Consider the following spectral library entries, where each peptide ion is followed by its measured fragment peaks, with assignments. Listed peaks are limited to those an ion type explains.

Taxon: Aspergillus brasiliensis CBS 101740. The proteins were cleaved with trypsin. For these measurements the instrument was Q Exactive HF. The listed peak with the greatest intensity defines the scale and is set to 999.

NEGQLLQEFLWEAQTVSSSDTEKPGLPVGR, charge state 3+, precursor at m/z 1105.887
232.141 71 y2
244.092 437 b2
299.171 137 internal GQL
301.114 172 b3
315.130 81 internal EGQ
412.148 127 b4-NH3
428.265 344 y4
429.172 308 b4
524.248 75 b5-H2O
525.227 138 b5-NH3
542.256 208 b5
638.316 104 b6-NH3
655.337 81 b6
695.422 999 y7
715.364 134 y14 2+
823.512 261 y8
879.451 112 y17 2+
914.968 254 y18 2+
979.483 229 y19 2+
1053.599 229 y10
1063.542 79 y20-H2O 2+
1072.529 522 y20 2+
1129.065 280 y21 2+
1202.612 292 y22 2+
1255.669 100 y12
1258.126 131 y23-H2O 2+
1267.119 256 y23 2+
1322.650 245 y24-NH3 2+
1331.154 534 y24 2+
1342.680 165 y13
1387.697 332 y25 2+
1429.726 601 y14
1444.236 191 y26 2+
1444.700 74 b26 2+
1528.789 191 y15
1536.768 87 y28 2+
1629.849 310 y16
1757.875 98 y17
1828.915 180 y18
1957.973 144 y19
2144.075 103 y20
Estimated confidence: 0.99

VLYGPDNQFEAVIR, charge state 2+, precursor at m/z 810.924
136.076 999 imm Y
175.119 421 y1
185.165 928 a2
213.087 208 internal PD
213.159 683 b2
288.203 231 y2
387.272 185 y3
458.306 386 y4
587.349 374 y5
594.803 489 y10 2+
734.416 499 y6
862.470 334 y7
976.518 336 y8
1091.544 223 y9
1188.587 480 y10
1245.610 949 y11
1408.668 544 y12
Estimated confidence: 0.99

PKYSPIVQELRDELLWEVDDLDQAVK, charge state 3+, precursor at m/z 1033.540
226.154 762 b2
246.181 126 y2
299.172 70 internal QAV
316.128 72 internal WE
317.218 191 y3
371.207 107 b3-H2O
389.220 394 b3
445.277 307 y4
448.254 101 b8-H2O 2+
476.250 342 b4
560.306 84 y5
673.385 212 y6
778.412 64 b13 2+
788.418 261 y7
834.948 154 b14 2+
891.498 301 b15 2+
903.434 165 y8
984.530 145 b16 2+
1002.506 266 y9
1027.543 87 p-H2O 3+
1027.858 81 p-NH3 3+
1049.050 132 b17 2+
1049.556 211 b17 2+ M+1
1098.589 125 b18 2+
1131.544 245 y10
1207.114 108 y20 2+
1213.629 88 b20 2+
1312.183 554 y22 2+
1312.682 999 y22 2+ M+1
1317.621 212 y11
1318.618 233 y11 M+1
1327.663 98 b22 2+
1355.704 493 y23 2+
1430.724 137 y12
1437.223 703 y24 2+
1781.992 73 b15
Estimated confidence: 0.99